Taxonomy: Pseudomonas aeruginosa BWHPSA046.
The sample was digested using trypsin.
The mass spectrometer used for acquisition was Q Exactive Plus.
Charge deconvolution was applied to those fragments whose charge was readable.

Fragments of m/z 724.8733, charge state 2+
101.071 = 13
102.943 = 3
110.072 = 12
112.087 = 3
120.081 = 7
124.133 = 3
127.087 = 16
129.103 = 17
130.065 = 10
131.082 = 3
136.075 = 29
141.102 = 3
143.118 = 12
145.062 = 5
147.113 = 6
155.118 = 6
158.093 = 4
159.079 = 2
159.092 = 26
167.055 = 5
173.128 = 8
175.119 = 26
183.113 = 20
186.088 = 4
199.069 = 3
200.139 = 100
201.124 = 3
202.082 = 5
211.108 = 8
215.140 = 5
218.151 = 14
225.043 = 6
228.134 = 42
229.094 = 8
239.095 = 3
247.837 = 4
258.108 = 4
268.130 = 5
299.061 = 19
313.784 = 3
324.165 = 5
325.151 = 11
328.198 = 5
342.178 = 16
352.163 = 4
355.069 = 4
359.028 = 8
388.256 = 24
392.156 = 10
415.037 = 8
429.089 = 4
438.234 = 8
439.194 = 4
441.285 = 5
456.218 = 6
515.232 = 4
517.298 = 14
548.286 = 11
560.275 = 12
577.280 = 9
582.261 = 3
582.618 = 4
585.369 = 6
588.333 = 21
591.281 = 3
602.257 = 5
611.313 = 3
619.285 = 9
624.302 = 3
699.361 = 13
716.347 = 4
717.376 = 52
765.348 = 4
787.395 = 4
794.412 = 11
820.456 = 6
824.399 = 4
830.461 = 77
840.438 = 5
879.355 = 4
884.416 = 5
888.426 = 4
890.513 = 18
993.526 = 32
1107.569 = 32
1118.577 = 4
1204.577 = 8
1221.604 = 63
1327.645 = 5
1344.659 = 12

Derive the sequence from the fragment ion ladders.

The precursor ion at m/z 724.8733 carries charge 2+, so its neutral mass is 1447.732 Da.

The y-ion series, read from the C-terminus, with a start of 19.018 (water plus a proton):
y1 147.113: +128.095 = K
y2 218.151: +71.038 = A
y4 388.256: +170.105 = a gap that may be A + V, or G + L/I (this step gives no order)
y5 517.298: +129.042 = E
y6 588.333: +71.035 = A
y7 717.376: +129.043 = E
y8 830.461: +113.085 = L/I
y9 993.526: +163.065 = Y
y10 1107.569: +114.043 = N
y11 1221.604: +114.035 = N
From the last y ion to the whole peptide (MH+): 227.14 = a gap that may be A + R, or L/I + N, or Q + V (this step gives no order)

b series, read from the N-terminus, beginning at a proton (1.007):
b2 228.134: +227.127 = a gap that may be A + R, or L/I + N, or Q + V (this step gives no order)
b3 342.178: +114.044 = N
b4 456.218: +114.040 = N
b5 619.285: +163.067 = Y

Together the steps give (227.127 Da)NNYLEAE(170.105 Da)AK, with each open stretch written as its mass. Mass does not tell L from I, so L stands for either.

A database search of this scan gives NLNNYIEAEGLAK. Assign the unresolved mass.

NL accounts for the 227.127 gap (calc. 227.127).
GL accounts for the 170.105 gap (calc. 170.106).
The whole peptide comes to 1447.731 Da, against 1447.732 measured.

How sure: 99%
What each peak is: 200.14 (a2), 830.46 (y8), 1221.60 (y11), 717.38 (y7), 228.13 (b2), 1107.57 (y10), 993.53 (y9), 136.08 (immonium Y), 388.26 (y4), 588.33 (y6), 129.10 (y1-H2O), 342.18 (b3), 218.15 (y2), 517.30 (y5), 699.36 (y7-H2O), 325.15 (b3-NH3), 392.16 (internal NNY), 619.29 (b5), 229.09 (internal NN), 1204.58 (y11-NH3), 211.11 (b2-NH3), 456.22 (b4), 147.11 (y1), 324.17 (b3-H2O), 602.26 (b5-NH3), 439.19 (b4-NH3), 258.11 (internal AEG), 201.12 (y2-NH3), 611.31 (y11++)